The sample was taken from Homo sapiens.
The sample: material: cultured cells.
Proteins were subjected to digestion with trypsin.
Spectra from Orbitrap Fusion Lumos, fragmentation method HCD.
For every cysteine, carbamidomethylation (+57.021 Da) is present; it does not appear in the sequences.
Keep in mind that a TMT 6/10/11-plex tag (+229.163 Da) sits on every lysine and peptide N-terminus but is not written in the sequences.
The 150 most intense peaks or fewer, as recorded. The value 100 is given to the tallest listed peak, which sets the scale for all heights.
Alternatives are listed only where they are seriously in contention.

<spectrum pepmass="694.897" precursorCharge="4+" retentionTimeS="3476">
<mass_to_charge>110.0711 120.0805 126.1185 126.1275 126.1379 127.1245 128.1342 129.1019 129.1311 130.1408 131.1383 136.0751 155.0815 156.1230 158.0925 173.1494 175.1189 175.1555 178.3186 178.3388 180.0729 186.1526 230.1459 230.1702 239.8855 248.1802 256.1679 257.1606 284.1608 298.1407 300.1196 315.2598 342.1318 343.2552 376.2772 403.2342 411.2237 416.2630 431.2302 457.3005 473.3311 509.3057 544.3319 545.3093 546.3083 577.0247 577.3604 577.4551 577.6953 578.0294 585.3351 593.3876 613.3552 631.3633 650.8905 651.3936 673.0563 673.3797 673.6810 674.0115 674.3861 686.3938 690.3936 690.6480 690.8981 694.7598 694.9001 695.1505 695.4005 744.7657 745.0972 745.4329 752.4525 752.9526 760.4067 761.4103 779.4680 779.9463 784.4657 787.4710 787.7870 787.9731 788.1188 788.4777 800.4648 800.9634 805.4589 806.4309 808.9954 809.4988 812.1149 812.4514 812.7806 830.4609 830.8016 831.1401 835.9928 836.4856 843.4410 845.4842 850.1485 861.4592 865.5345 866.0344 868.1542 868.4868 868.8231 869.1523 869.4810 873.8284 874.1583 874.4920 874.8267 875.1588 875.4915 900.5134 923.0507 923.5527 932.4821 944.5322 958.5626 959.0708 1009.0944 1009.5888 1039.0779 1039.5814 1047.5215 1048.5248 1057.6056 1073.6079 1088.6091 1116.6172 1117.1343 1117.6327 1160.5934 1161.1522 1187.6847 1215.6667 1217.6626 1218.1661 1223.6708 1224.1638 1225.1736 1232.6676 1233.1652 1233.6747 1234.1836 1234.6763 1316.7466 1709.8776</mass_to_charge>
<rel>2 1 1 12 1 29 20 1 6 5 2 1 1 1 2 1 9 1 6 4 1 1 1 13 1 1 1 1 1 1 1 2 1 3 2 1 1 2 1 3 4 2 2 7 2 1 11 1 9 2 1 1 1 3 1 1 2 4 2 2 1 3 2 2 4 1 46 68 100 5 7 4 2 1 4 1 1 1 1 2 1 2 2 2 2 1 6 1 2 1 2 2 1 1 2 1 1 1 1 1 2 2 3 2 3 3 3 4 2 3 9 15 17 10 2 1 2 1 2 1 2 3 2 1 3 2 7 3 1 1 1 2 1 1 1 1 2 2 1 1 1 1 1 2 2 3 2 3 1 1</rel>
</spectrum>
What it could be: {"LNSSETADLLKEKDEQIR": "secure"}
PTMs: only the fixed ones
Elemental formula: C111[13C]12H209N28[15N]3O40
Intensity explained: 73%
Protein match: TATA element modulatory factor (TMF1, P82094)
Residues: 539-556
Order not fixed by the main ion series: K11-E12, K13-D14
What each peak is: {"126.1185": "reporter", "126.1275": "reporter", "127.1245": "reporter", "128.1342": "reporter", "129.1311": "reporter", "130.1408": "reporter", "131.1383": "reporter", "158.0925": "y(1)-17", "175.1189": "y(1)", "230.1702": "cleaved tag", "315.2598": "a(1)", "343.2552": "b(1)", "416.2630": "y(3)", "457.3005": "b(2)", "509.3057": "y(6)(2+)", "544.3319": "b(3)", "545.3093": "y(4)", "546.3083": "y(4) iso1", "577.3604": "y(10)(3+)", "577.6953": "y(10)(3+) iso1", "578.0294": "y(10)(3+) iso2", "613.3552": "b(4)-18", "631.3633": "b(4)", "673.0563": "y(13)(3+)", "690.3936": "p-18(4+)", "690.6480": "p-17(4+)", "690.8981": "p-17(4+) iso1", "694.9001": "p(4+)", "695.1505": "p(4+) iso1", "695.4005": "p(4+) iso2", "744.7657": "b(14)(3+)", "745.0972": "y(15)(3+)", "745.4329": "y(15)(3+) iso1", "752.4525": "y(8)(2+)", "752.9526": "y(8)(2+) iso1", "760.4067": "b(5)", "761.4103": "b(5) iso1", "787.7870": "b(15)(3+)", "788.1188": "b(15)(3+) iso1", "800.4648": "y(9)-17(2+)", "800.9634": "y(9)-17(2+) iso1", "808.9954": "y(9)(2+)", "809.4988": "y(9)(2+) iso1", "812.1149": "y(17)(3+)", "812.4514": "y(17)(3+) iso1", "812.7806": "y(17)(3+) iso2", "830.4609": "b(16)(3+)", "830.8016": "b(16)(3+) iso1", "831.1401": "b(16)(3+) iso2", "843.4410": "b(6)-18", "861.4592": "b(6)", "865.5345": "y(10)(2+)", "866.0344": "y(10)(2+) iso1", "868.1542": "b(17)(3+)", "868.4868": "b(17)(3+) iso1", "868.8231": "b(17)(3+) iso2", "869.1523": "b(17)(3+) iso3", "923.0507": "y(11)(2+)", "923.5527": "y(11)(2+) iso1", "932.4821": "b(7)", "958.5626": "y(12)(2+)", "959.0708": "y(12)(2+) iso1", "1009.0944": "y(13)(2+)", "1009.5888": "y(13)(2+) iso1", "1047.5215": "b(8)", "1048.5248": "b(8) iso1", "1073.6079": "y(14)(2+)", "1117.1343": "y(15)(2+)", "1117.6327": "y(15)(2+) iso1", "1160.5934": "b(9)", "1217.6626": "y(17)(2+)", "1218.1661": "y(17)(2+) iso1"}